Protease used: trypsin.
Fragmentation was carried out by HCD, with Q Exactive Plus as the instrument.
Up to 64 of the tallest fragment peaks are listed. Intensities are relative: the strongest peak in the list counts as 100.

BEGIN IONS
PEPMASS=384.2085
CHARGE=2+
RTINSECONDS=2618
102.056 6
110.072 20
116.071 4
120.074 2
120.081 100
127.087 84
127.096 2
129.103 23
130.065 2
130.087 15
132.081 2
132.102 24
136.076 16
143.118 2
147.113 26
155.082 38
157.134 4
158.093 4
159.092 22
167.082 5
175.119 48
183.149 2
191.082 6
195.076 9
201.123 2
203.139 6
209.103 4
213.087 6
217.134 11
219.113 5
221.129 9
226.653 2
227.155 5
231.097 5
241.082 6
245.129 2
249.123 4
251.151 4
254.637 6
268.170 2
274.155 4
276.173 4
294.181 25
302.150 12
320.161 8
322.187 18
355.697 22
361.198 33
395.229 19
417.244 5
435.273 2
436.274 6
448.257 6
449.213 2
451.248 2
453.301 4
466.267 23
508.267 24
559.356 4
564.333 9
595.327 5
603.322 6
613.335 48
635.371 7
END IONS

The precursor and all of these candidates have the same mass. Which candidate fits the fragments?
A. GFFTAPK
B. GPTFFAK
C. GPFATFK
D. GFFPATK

C; GPFATFK. Ion matches (b and y): 2 for A, 4 for B, 8 for C and 3 for D.

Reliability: firm, 99%
Interpreted peaks: 120.08 (imm F) | 127.09 (a2) | 613.34 (y5) | 155.08 (b2) | 147.11 (y1) | 294.18 (y2) | 129.10 (y1-H2O) | 466.27 (y4) | 355.70 (y6++) | 395.23 (y3) | 130.09 (y1-NH3) | 302.15 (b3) | 217.13 (PF-CO internal) | 221.13 (TF-CO internal) | 320.16 (FAT internal) | 448.26 (y4-H2O) | 219.11 (FA internal) | 595.33 (y5-H2O) | 274.16 (a3) | 276.17 (y2-H2O) | 249.12 (TF internal) | 245.13 (PF internal)